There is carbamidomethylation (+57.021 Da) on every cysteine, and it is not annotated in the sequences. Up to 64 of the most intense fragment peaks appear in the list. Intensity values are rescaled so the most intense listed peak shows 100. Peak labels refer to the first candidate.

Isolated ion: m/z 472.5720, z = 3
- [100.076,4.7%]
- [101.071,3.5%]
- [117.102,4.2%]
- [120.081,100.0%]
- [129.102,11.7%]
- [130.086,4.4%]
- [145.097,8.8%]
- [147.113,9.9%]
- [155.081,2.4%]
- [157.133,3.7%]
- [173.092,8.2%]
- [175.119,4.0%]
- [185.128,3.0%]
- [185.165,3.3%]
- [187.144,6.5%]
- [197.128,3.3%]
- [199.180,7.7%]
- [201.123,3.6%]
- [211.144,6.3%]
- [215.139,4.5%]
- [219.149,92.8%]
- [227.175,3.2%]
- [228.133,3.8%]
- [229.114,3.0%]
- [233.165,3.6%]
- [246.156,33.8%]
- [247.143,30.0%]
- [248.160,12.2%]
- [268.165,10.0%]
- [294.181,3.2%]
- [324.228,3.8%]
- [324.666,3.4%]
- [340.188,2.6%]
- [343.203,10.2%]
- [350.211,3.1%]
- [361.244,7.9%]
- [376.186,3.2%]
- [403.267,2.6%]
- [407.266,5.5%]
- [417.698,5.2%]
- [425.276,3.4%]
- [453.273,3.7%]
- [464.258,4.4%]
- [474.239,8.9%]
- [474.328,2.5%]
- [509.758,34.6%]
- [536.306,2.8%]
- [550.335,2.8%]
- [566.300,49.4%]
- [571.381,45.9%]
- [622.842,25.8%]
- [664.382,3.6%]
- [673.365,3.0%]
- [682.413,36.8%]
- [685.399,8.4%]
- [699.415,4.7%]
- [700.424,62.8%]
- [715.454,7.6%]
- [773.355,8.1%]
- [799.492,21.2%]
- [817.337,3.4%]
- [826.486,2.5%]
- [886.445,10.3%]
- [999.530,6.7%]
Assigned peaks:
101.07: imm(Q)
120.08: imm(F)
129.10: y1-18
130.09: y1-17
147.11: y1
403.27: y4
550.34: y5
664.38: y6
Proposed sequence: M[+15.9949]TIDQFNFAGKK (prob. 90%)
Modified residues: oxidation on M1
Chemical formula: C63H98N16O19S
Precursor error: +1.9 ppm
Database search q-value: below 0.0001
Protein match: Phosphoglycerate kinase (pgk, A0A412Y6J1)
Neutral mass: 1414.694 Da

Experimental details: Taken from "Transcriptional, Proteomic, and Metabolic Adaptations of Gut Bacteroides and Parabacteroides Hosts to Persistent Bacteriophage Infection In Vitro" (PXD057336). Protease for the digest: trypsin. The fragmentation method was HCD, and the measurements were made on Orbitrap Exploris 480.